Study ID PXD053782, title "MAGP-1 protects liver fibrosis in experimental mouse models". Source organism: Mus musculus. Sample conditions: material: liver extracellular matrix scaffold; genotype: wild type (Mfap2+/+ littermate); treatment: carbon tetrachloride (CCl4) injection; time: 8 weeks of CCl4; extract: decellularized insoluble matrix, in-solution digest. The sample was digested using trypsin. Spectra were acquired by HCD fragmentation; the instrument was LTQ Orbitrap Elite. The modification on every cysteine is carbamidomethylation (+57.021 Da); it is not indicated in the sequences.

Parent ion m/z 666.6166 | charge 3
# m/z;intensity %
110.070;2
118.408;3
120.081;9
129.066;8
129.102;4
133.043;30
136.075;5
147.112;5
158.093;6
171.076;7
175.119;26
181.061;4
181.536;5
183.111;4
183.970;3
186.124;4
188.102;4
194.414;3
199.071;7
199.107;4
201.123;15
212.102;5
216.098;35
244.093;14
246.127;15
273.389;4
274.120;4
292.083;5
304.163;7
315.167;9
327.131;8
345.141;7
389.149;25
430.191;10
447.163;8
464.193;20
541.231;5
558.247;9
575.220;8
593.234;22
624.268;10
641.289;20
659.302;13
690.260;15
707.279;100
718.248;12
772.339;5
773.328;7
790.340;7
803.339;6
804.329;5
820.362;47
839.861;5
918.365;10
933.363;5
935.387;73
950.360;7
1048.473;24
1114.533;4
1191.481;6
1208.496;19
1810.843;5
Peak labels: 133.043: immonium C(cam), 158.093: y1-NH3, 175.119: y1, 188.102: a2, 199.071: b2-NH3, 216.098: b2, 244.093: internal-DQ, 246.127: internal-CL-CO, 274.120: internal-CL, 304.163: y2, 315.167: b3, 345.141: y5-H2O++, 389.149: internal-CLD, 430.191: b4, 447.163: y3-NH3, 464.193: y3, 541.231: b5-NH3, 558.247: b5, 575.220: y4-H2O, 593.234: y4, 641.289: b6-H2O, 659.302: b6, 690.260: y5-NH3, 707.279: y5, 772.339: b7-H2O, 790.340: b7, 803.339: y6-NH3, 820.362: y6, 918.365: y7-NH3, 935.387: y7, 950.360: b8, 1048.473: y8, 1191.481: y9-NH3, 1208.496: y9
Sequences that fit:
1. TNVDQTMCLDINECER (very high, 99%)
Chemical formula: C77H128N24O32S3
Error: -0.4 ppm
Matched intensity: 79%
Organism: Mus musculus
Order not fixed by the main ion series: T1-N2